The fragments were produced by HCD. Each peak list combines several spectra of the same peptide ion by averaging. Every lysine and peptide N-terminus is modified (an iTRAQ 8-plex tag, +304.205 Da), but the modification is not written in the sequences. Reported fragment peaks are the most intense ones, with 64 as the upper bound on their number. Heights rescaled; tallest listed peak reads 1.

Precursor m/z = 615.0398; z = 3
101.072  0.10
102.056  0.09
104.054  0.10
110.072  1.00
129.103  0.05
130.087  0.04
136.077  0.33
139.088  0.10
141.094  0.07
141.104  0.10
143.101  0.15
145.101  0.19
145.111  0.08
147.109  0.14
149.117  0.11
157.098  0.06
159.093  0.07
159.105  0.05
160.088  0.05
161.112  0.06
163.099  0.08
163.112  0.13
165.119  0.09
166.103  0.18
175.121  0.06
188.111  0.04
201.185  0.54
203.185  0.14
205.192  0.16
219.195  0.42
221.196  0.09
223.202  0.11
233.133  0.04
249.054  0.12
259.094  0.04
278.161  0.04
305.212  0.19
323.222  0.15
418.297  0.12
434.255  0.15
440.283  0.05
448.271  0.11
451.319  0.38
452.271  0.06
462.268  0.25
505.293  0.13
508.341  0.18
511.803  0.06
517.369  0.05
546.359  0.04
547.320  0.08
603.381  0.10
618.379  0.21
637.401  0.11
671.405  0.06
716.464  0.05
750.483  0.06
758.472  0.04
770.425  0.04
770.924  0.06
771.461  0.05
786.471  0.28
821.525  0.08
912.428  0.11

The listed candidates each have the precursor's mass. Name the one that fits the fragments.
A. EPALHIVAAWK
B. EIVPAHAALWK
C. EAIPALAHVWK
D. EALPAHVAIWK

D (EALPAHVAIWK).

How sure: very high, 99%
Annotation:
102.056 → E immonium
110.072 → H immonium
159.093 → W immonium
305.212 → whole tag
434.255 → b1
451.319 → y1
462.268 → b6(2+)
505.293 → b2
511.803 → b7(2+)
547.320 → b8(2+)
618.379 → b3
637.401 → y2
750.483 → y3
758.472 → a5
786.471 → b5
821.525 → y4